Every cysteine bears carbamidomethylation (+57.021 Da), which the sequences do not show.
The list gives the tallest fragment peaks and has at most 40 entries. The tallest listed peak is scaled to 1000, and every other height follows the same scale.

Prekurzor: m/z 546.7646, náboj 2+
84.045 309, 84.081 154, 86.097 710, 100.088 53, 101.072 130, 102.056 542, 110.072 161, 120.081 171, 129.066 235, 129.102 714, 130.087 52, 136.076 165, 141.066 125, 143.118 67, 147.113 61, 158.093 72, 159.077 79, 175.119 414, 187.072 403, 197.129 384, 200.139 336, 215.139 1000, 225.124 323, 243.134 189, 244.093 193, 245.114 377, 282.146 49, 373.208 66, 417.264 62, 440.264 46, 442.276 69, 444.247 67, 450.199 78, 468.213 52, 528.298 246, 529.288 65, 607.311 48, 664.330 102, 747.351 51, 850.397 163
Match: ELGEGYAKPE [99%]
Modifications: none
Calculated mass: 1091.5135 Da
Precursor error: +1.0 ppm
Explained intensity: 62%
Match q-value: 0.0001
Protein: Transcriptional regulator, LysR family (Pden_0940, A1B0K7)
Protein positions: 289-298
Species: Paracoccus denitrificans
Residues the ladder does not order: E1-L2, G3-E4, P9-E10
Assigned peaks:
imm E-H2O 84.045
imm K-NH3 84.081
imm L/I 86.097
a1 102.056
imm Y 136.076
internal-GE-CO 159.077
internal-GE 187.072
internal-AK 200.139
a2 215.139
b2-H2O 225.124
b2 243.134
internal-GEG 244.093
y2 245.114
b3-H2O 282.146
y3 373.208
y4 444.247
b5-H2O 468.213
y5 607.311
y6 664.330
y8 850.397

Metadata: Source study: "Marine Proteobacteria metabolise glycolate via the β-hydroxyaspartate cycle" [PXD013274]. The analysed material came from Paracoccus denitrificans PD1222. Recorded for this sample: strain: PD1222; material: cells; time: mid-exponential phase; extract: SDS lysate, tryptic peptides (SP3). Proteolysis: trypsin. Instrument used: Q Exactive.